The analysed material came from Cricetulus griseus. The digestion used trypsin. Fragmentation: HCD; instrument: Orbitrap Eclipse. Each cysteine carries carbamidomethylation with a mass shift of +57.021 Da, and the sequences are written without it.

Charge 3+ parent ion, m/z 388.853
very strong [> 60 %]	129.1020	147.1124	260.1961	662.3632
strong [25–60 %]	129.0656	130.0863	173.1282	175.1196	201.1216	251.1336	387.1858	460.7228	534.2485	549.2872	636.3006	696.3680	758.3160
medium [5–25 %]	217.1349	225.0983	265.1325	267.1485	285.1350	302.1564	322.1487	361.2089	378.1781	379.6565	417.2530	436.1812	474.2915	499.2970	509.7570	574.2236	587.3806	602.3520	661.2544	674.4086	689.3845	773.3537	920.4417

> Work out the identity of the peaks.
147.1124: y1
129.1020: y1-H2O
460.7228: y7++
387.1858: y6++
130.0863: y1-NH3
636.3006: y5
534.2485: y8++
217.1349: a2
436.1812: y3
265.1325: b4++
378.1781: y6-H2O++
920.4417: y7
773.3537: y6

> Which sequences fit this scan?
1) PFFHSLCEK, probability 0.99

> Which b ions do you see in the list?
b4.

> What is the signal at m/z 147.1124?
That's y1 at m/z 147.1124, in other words the last residue (K), charge 1+.

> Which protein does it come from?
Sushi, von Willebrand factor type A, EGF and pentraxin domain-containing protein 1 (I79_014532, G3HUC4), residues 2936 to 2944; number of other genes with the same peptide: 1.